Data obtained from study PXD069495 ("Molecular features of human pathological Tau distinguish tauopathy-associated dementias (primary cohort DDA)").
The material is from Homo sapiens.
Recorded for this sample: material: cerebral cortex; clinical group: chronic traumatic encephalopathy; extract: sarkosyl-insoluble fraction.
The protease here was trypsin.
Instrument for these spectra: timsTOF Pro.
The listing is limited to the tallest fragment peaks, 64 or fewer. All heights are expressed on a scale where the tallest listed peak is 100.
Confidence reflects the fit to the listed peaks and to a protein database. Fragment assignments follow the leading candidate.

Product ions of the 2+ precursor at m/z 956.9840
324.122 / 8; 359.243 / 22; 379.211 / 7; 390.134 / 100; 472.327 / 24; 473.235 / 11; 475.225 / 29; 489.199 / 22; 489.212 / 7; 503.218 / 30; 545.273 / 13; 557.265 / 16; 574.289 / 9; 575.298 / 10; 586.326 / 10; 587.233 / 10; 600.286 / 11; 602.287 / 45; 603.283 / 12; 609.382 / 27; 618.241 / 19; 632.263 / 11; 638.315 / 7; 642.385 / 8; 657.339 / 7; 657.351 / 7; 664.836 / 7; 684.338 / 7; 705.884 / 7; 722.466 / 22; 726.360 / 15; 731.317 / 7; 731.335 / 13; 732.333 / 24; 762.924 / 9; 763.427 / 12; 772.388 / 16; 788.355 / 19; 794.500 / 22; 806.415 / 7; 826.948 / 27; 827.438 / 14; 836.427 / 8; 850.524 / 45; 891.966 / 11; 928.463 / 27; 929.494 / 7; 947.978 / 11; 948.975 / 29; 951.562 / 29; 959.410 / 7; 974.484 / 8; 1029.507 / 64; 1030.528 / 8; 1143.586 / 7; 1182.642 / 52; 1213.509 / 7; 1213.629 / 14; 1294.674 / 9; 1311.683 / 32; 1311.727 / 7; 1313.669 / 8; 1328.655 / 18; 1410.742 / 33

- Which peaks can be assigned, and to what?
  359.243 (y3) | 472.327 (y4) | 609.382 (y5) | 722.466 (y6) | 850.524 (y8) | 951.562 (y9) | 1182.642 (y11) | 1311.683 (y12) | 1410.742 (y13) | 705.884 (y13++) | 826.948 (y15++) | 390.134 (b3) | 503.218 (b4) | 602.287 (b5) | 731.335 (b6) | 788.355 (b7) | 1294.674 (y12-NH3) | 475.225 (a4) | 574.289 (a5) | 947.978 (precursor-H2O++) | 379.211 (int. GALH)

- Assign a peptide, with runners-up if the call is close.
  MEEIVEGC[Propionamide]TGALHILAR
Confidence: firm

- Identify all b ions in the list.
  b3, b4, b5, b6 and b7.